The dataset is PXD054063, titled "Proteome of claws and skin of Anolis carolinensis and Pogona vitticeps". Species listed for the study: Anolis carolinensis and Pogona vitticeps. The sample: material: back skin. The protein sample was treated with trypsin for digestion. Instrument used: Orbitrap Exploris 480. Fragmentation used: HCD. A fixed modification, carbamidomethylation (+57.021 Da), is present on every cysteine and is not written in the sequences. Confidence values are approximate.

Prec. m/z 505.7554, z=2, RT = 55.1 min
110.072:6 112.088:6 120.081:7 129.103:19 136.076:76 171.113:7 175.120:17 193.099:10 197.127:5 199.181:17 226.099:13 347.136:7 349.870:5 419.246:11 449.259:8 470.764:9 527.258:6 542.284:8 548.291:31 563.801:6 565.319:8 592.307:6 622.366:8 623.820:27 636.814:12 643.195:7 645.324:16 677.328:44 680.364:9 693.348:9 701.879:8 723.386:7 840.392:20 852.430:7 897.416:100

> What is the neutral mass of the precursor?
By the relation M = (m/z − 1.00728) × 2, M is 1009.496 Da.

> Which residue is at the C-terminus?
Arginine, R.

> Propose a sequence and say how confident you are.
LGYEEMLR 0.99

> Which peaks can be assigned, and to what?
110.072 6 ?
112.088 6 imm(R-NH3)
120.081 7 ?
129.103 19 ?
136.076 76 imm(Y)
171.113 7 b2
175.120 17 y1
193.099 10 ?
197.127 5 ?
199.181 17 ?
226.099 13 ?
347.136 7 ?
349.870 5 ?
419.246 11 y3
449.259 8 ?
470.764 9 ?
527.258 6 ?
542.284 8 ?
548.291 31 y4
563.801 6 ?
565.319 8 ?
592.307 6 ?
622.366 8 ?
623.820 27 ?
636.814 12 ?
643.195 7 ?
645.324 16 ?
677.328 44 y5
680.364 9 ?
693.348 9 ?
701.879 8 ?
723.386 7 ?
840.392 20 y6
852.430 7 ?
897.416 100 y7

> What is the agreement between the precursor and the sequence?
By calculation the m/z is 505.7524, which means an error of +5.9 ppm.